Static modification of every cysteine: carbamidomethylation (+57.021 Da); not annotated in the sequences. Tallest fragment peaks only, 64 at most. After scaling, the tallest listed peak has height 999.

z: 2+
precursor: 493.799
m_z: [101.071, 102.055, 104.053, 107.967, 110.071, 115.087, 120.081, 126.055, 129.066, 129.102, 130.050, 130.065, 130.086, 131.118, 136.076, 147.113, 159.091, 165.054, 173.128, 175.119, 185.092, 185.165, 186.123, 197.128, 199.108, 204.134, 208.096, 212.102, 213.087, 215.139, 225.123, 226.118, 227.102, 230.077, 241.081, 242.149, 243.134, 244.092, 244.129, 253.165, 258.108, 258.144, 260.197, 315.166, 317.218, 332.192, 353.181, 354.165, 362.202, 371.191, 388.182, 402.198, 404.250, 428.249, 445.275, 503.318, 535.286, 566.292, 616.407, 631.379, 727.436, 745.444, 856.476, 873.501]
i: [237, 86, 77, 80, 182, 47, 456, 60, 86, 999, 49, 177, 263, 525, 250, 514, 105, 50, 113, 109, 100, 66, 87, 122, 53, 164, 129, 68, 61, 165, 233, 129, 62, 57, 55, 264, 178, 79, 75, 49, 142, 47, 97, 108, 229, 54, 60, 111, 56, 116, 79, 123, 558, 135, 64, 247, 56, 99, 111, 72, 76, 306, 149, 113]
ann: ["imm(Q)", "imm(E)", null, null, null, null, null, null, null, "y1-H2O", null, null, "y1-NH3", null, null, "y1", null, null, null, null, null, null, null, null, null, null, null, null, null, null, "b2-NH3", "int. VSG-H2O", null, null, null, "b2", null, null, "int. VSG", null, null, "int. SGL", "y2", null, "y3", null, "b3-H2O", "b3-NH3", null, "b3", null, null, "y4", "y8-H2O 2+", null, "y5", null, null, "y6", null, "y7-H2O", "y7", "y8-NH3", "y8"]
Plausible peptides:
1. IQELVSGLK (prob. 99%)
PTMs: none; Elemental formula: C44H79N11O14; Theoretical neutral mass: 985.5808 Da; Share of listed intensity explained: 52%; Bond coverage: 8 of 8; Protein match: Serine protease inhibitor A3M (Serpina3m, Q63556); Measured neutral mass: 985.583 Da

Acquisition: The material is from Rattus norvegicus. Conditions of this sample: method: nanoLC-MS/MS, data-dependent acquisition, label-free. Enzymatic digestion was performed using trypsin.